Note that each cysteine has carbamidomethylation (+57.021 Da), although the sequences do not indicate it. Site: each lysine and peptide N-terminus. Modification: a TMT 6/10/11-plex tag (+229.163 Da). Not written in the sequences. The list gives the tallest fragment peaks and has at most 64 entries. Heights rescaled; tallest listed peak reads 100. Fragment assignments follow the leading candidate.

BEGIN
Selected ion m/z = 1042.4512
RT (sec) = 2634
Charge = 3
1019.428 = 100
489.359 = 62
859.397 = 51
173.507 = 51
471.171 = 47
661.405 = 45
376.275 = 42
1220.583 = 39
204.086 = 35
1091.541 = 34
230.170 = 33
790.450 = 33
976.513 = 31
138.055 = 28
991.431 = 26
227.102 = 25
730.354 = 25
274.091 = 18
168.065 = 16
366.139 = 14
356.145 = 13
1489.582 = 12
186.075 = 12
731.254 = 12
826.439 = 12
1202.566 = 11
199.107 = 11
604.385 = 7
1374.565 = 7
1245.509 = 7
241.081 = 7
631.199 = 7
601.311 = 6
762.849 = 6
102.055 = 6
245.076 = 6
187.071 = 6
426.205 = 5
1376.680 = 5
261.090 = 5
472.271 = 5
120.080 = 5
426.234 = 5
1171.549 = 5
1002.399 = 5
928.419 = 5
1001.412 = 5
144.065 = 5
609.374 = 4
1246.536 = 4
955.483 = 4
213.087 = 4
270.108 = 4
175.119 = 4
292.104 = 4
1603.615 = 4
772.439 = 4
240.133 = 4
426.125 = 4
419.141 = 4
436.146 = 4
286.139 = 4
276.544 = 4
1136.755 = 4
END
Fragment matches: 1019.428 -> b7 | 489.359 -> y2 | 859.397 -> b6 | 471.171 -> internal PEED | 661.405 -> y4 | 376.275 -> y1 | 1220.583 -> y9 | 1091.541 -> y8 | 230.170 -> intact tag | 790.450 -> y5 | 976.513 -> y7 | 991.431 -> a7 | 227.102 -> internal PE | 730.354 -> b5 | 356.145 -> internal PEE | 1489.582 -> b11 | 731.254 -> internal PEEDME | 1202.566 -> y9-H2O | 199.107 -> internal PE-CO | 604.385 -> y3 | 1374.565 -> b10 | 601.311 -> b4 | 102.055 -> imm(E) | 245.076 -> internal ED | 187.071 -> internal EG | 1376.680 -> y11 | 261.090 -> internal ME | 472.271 -> b3 | 1002.399 -> b7-NH3 | 1001.412 -> b7-H2O | 1603.615 -> b12-NH3 | 772.439 -> y5-H2O | 286.139 -> internal EGV
Peptide call: AGNEEECPEEDMEGVEDGEEGDLK 0.99
Modified residues: only the fixed ones
Formula: C120[13C]8H199N29[15N]2O55S2
Calculated monoisotopic mass: 3124.3378 Da
Matched intensity: 71%
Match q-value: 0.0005
From protein: Lysine-specific demethylase 4A (KDM4A, O75164)
Residues: 363-386
Measured neutral mass: 3124.332 Da

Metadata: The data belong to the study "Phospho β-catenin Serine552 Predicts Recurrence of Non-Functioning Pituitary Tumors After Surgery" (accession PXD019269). The sample comes from Homo sapiens. Phosphoproteomic comparison of non-functioning pituitary neuroendocrine tumours grouped as non-invasive/non-recurrent, invasive and recurrent, aiming to find phosphorylation markers of recurrence after surgery. Tumour lysates were pooled per subgroup, TMT 4-plex labelled, combined, fractionated into 12 fractions and each fraction run in duplicate. Sample details: material: pituitary tumour tissue; clinical group: non-functioning pituitary tumour; extract: TiO2 phosphopeptide enrichment; tmt channels: non-invasive/non-recurrent (126), invasive (127, 129), recurrent (130); fraction: bRPLC fraction 12. Digestion was done with trypsin. Spectra were acquired by HCD fragmentation; the instrument was LTQ Orbitrap.